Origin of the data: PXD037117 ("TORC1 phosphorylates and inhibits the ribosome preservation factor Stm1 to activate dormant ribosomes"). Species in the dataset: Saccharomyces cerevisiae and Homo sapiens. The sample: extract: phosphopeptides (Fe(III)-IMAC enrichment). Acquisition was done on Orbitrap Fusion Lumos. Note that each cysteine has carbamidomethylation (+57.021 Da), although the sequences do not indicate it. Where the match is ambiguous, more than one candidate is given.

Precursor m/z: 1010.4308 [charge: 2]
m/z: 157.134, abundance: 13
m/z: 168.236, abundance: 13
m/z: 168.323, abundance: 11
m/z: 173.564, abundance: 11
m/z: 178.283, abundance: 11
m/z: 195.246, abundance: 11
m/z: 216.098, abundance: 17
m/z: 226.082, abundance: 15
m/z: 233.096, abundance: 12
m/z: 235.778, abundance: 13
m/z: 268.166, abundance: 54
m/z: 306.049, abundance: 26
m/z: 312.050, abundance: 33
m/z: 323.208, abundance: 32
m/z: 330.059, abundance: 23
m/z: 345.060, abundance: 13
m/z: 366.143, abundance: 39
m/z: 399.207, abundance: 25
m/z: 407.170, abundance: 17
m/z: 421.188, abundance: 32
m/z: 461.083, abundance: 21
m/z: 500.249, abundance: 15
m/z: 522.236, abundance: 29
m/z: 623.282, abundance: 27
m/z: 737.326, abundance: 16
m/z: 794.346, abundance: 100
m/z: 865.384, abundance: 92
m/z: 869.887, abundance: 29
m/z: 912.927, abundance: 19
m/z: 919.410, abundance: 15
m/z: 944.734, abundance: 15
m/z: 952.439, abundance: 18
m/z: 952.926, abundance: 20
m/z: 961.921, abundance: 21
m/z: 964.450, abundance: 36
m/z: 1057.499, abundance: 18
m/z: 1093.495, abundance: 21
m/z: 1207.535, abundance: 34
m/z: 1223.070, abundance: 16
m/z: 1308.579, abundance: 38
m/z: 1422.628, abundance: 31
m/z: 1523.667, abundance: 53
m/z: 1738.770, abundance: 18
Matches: {"AIT[+79.9663]MTNTNEVAGNTTCNK": "near certain"}
Theoretical neutral mass: 2018.8439 Da
Precursor mass error: +1.6 ppm
Residues whose order the peaks leave open: A1-T3, C16-K18
Interpreted peaks:
421.19 → y3
522.24 → y4
623.28 → y5
737.33 → y6
794.35 → y7
865.38 → y8
964.45 → y9
1093.50 → y10
1207.54 → y11
1308.58 → y12
1422.63 → y13
1523.67 → y14
366.14 → b3
268.17 → b3-H3PO4
399.21 → b4-H3PO4
500.25 → b5-H3PO4
1057.50 → b10-H3PO4
157.13 → a2
216.10 → internal TN
233.10 → internal MT